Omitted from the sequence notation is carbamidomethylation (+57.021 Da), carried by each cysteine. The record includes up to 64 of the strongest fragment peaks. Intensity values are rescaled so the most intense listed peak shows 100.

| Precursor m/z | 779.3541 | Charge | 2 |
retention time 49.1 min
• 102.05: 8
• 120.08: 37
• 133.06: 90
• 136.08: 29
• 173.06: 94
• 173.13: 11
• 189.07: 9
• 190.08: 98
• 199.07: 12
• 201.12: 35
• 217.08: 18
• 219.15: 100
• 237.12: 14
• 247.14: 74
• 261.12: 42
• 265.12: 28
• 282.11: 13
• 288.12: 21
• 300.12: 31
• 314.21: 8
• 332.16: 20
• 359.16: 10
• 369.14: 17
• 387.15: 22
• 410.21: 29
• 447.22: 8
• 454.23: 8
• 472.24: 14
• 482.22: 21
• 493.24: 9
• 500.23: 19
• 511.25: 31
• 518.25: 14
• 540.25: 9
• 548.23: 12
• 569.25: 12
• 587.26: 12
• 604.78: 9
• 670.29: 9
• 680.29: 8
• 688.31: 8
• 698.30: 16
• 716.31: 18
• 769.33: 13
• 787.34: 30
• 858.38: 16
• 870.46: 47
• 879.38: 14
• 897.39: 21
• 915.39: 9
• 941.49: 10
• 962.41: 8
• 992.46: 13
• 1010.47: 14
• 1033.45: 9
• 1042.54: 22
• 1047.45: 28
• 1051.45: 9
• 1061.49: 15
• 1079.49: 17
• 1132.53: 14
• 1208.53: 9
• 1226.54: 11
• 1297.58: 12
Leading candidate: FVYTPSDSLSEAAGN
Confidence: 99%
Mods: none; Molecular formula: C68H100N16O26; Share of listed intensity explained: 71%; Backbone bonds with an ion: 9 of 14; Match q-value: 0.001; Protein: Methanogen extracellular protein (TIGR04279 family) (MMP0369, Q6M0A2); Position in protein: 51-65; Termini: one end was not made by the enzyme; Order not fixed by the main ion series: F1-V2, P5-S8, S10-E11
Identified fragments:
ion	m/z
immonium E	102.05
immonium F	120.08
y1	133.06
immonium Y	136.08
y2-17	173.06
SL-28 internal	173.13
y2	190.08
SE-18 internal	199.07
SL internal	201.12
SE internal	217.08
a2	219.15
YT-28 internal	237.12
b2	247.14
y3	261.12
YT internal	265.12
PSD-18 internal	282.11
SEA internal	288.12
PSD internal	300.12
y4	332.16
SEAA internal	359.16
PSDS internal	387.15
b3	410.21
b4-18	493.24
PSDSL internal	500.23
b4	511.25
y6	548.23
PSDSLS internal	587.26
b8-18	879.38
b8	897.39
b9	1010.47
y11	1047.45
b10-18	1079.49
b11	1226.54
b12	1297.58

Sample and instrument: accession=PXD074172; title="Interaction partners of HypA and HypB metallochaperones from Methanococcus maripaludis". The origin of the sample is Methanococcus maripaludis. Recorded for this sample: material: Strep-Tactin affinity-purified protein complexes. Protease used: trypsin. Source instrument: Orbitrap Fusion Lumos.